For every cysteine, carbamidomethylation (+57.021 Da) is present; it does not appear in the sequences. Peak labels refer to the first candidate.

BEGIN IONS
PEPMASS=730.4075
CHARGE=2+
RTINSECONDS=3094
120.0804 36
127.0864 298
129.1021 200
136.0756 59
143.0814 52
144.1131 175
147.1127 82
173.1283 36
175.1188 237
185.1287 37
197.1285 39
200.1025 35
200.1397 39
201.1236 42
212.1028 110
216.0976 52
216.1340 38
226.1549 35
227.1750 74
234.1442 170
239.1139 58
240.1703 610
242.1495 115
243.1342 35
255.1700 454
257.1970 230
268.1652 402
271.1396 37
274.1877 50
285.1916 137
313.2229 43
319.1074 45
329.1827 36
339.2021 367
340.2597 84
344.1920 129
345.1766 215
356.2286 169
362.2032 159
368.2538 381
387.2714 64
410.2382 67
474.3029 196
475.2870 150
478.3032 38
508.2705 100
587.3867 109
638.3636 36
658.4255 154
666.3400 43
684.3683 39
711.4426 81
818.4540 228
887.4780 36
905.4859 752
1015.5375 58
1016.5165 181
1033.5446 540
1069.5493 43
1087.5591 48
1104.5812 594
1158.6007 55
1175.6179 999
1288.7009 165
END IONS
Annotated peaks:
175.1188,y1 +R
274.1877,y2 +V
387.2714,y3 +L
474.3029,y4 +S
587.3867,y5 +L
658.4255,y6 +A
818.4540,y7 +C
905.4859,y8 +S
1033.5446,y9 +Q
1104.5812,y10 +A
1175.6179,y11 +A
1288.7009,y12 +L
285.1916,b2 +(carb)-KL
356.2286,b3 +A
887.4780,y8-H2O
1015.5375,y9-H2O
1016.5165,y9-NH3
508.2705,y9-H2O^2+
1087.5591,y10-NH3
1158.6007,y11-NH3
268.1652,b2-NH3
339.2021,b3-NH3
410.2382,b4-NH3
144.1131,a1
257.1970,a2
143.0814,int AA
173.1283,int LS-CO
185.1287,int LA
200.1025,int AQ
201.1236,int LS
216.0976,int QS
271.1396,int AAQ
319.1074,int SCA
Best hit: (carb)-KLAAQSCALSLVR
ID confidence: 98%
PTMs: carbamylation on the N-terminus | Molecular formula: C61H110N20O19S | Calculated monoisotopic mass: 1458.7977 Da | Precursor mass error: +1.9 ppm | Bond coverage: 12 of 12 | Source protein: ATP-dependent RNA helicase A (DHX9, Q08211)

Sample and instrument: Source species: Homo sapiens. Proteins were cut into peptides with trypsin. Fragmentation technique: HCD.